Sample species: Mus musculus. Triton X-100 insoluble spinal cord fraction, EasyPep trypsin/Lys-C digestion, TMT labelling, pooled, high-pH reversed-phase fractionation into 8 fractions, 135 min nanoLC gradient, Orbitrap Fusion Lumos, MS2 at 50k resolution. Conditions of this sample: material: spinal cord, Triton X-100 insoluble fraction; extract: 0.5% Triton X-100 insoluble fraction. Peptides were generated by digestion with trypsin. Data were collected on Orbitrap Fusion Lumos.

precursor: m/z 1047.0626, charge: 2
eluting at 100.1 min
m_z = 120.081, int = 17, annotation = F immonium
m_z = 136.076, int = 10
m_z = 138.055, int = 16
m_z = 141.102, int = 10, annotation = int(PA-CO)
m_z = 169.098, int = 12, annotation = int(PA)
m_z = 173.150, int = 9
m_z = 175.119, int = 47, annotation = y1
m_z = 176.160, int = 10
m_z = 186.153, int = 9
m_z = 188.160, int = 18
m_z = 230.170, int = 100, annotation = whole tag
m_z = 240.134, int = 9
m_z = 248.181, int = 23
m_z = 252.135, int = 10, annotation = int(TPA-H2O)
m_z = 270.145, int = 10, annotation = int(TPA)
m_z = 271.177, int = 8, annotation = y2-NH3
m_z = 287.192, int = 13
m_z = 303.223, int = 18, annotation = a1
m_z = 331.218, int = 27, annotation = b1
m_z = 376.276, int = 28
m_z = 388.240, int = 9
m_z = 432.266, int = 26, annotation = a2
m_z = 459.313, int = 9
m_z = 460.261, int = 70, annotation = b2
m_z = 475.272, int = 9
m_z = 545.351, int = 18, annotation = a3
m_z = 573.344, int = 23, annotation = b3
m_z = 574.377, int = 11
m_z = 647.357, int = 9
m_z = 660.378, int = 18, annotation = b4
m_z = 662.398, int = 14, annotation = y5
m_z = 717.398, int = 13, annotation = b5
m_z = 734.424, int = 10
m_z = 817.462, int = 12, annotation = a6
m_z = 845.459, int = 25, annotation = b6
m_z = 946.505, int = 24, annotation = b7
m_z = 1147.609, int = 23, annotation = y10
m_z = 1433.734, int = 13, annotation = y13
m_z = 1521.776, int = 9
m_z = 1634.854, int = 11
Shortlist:
#1 (tmt)-TELSGQTPATSELNFLR (confidence 99%)
Modifications: a TMT 6/10/11-plex tag on the N-terminus; Monoisotopic mass: 2092.1003 Da; Precursor error: +4.9 ppm; Matched intensity: 71%; Source protein: FERM domain-containing protein 5 (Frmd5, Q6P5H6); Taxon: Mus musculus; Order not shown by the fragments: P8-E12, L13-L16